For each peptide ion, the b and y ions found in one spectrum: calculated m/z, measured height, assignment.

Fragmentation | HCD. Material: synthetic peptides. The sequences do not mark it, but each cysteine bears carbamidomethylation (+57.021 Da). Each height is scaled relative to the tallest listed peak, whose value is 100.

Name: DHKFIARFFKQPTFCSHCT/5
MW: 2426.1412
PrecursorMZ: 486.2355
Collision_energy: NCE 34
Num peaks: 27
120.066 22 y1
191.098 1 b3++
253.093 100 b2
264.632 2 b4++
280.096 26 y2
290.164 2 b7+++
321.174 3 b5++
332.613 6 y5++
381.188 16 b3
406.147 1 y6++
417.155 22 y3
430.908 7 b10+++
434.743 7 b7++
473.595 8 b11+++
504.187 33 y4
505.197 10 y8++
505.945 4 b12+++
508.277 6 b8++
528.257 14 b4
539.628 12 b13+++
581.811 14 b9++
588.651 6 b14+++
641.341 2 b5
645.859 15 b10++
664.218 34 y5
709.888 9 b11++
811.286 16 y6

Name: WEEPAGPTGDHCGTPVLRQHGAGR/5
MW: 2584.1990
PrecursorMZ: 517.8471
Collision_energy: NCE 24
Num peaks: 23
316.129 65 b2
360.199 4 y4
364.212 36 y10+++
445.172 38 b3
447.754 14 y8++
470.246 4 y13+++
497.289 7 y9++
515.932 14 y14+++
542.225 19 b4
545.815 74 y10++
554.274 4 y15+++
573.281 43 y16+++
606.964 57 y17+++
613.262 6 b5
624.850 12 y12++
639.315 95 y18+++
658.322 100 y19+++
670.283 18 b6
682.001 52 y20+++
704.865 10 y13++
714.352 21 y21+++
748.299 4 b14++
773.394 5 y14++

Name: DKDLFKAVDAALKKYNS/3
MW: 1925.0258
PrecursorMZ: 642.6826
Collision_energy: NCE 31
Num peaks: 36
106.050 33 y1
220.093 22 y2
244.129 40 b2
256.129 6 y4++
359.156 50 b3
376.719 7 y6++
409.724 12 b7++
412.237 13 y7++
447.756 66 y8++
459.258 15 b8++
472.240 22 b4
505.269 14 y9++
511.251 28 y4
516.772 18 b9++
552.290 18 b10++
587.809 6 b11++
590.322 29 y11++
619.309 24 b5
639.346 53 y5
644.351 9 b12++
654.370 54 y12++
727.904 45 y13++
747.404 14 b6
752.430 35 y6
772.446 22 b14++
784.446 41 y14++
818.441 17 b7
823.467 22 y7
841.959 100 y15++
853.977 11 b15++
894.504 18 y8
917.509 9 b8
1009.531 26 y9
1032.536 20 b9
1174.610 10 b11
1179.637 9 y11

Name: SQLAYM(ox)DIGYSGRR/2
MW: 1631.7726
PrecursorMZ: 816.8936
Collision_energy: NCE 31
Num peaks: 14
175.119 29 y1
216.098 55 b2
329.182 39 b3
400.219 28 b4
404.725 34 y7++
563.282 11 b5
617.288 4 y10++
652.806 4 y11++
695.358 10 y6
709.348 11 y12++
710.318 3 b6
808.442 100 y7
825.345 18 b7
923.469 5 y8

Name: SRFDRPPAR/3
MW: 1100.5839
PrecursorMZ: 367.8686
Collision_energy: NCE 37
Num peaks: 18
172.108 3 y3++
175.119 81 y1
220.634 16 y4++
244.140 33 b2
246.156 15 y2
253.622 1 b4++
298.685 38 y5++
331.672 21 b5++
343.209 88 y3
356.198 9 y6++
380.198 17 b6++
391.209 15 b3
428.725 3 b7++
429.733 33 y7++
440.262 100 y4
464.243 2 b8++
506.236 57 b4
662.337 2 b5